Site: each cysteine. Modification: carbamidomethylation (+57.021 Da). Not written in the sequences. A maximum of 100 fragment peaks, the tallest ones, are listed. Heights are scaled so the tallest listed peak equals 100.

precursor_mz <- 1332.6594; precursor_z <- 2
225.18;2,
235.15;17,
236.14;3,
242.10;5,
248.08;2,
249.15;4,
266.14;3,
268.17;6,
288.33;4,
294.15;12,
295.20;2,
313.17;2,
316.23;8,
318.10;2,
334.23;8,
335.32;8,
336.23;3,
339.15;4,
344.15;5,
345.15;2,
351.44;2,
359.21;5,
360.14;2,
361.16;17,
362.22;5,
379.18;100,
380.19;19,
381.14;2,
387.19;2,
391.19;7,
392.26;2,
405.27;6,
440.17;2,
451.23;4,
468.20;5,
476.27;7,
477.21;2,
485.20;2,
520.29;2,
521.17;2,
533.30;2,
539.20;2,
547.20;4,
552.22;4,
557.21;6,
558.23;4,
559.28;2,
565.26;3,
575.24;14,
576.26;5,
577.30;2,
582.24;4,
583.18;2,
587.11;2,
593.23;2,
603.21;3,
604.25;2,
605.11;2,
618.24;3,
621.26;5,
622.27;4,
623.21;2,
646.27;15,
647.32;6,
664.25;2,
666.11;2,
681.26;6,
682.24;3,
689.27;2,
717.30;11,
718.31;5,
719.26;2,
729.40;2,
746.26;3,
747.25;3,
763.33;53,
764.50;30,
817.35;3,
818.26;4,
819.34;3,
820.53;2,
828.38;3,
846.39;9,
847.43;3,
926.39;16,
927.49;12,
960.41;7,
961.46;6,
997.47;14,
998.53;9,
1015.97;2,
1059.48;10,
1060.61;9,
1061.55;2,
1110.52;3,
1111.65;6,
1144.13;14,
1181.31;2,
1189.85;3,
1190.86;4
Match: IQHPVAAENVFGMCIAYPNTYIR
Confidence in the match: 99%
Modified residues: only the fixed ones | Calculated monoisotopic mass: 2663.2988 Da | Explained intensity: 60% | Bonds covered: 15 of 22 | Precursor neutral mass: 2663.304 Da | Order not shown by the fragments: I1-Q2, F11-C14, P18-N19, Y21-R23
Assignments:
mz,ion
242.10,b2
361.16,b3-H2O
379.18,b3
380.19,b3 13C
451.23,y3
476.27,b4
477.21,b4 13C
547.20,a5
552.22,y4
557.21,b5-H2O
575.24,b5
576.26,b5 13C
618.24,a6
646.27,b6
647.32,b6 13C
717.30,b7
718.31,b7 13C
763.33,y6
764.50,y6 13C
828.38,b8-H2O
846.39,b8
847.43,b8 13C
926.39,y7
927.49,y7 13C
960.41,b9
997.47,y8
998.53,y8 13C
1059.48,b10
1110.52,y9

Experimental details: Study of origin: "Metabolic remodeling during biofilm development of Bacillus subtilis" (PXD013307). The sample originates from Bacillus subtilis subsp. subtilis NCIB 3610 = ATCC 6051 = DSM 10. Sample conditions: strain: NCIB 3610; material: pellicle biofilm cells; time: 28 h. Digestion enzyme: trypsin. The experiment used HCD for fragmentation. The fragment scans are low resolution (about ±0.5 m/z).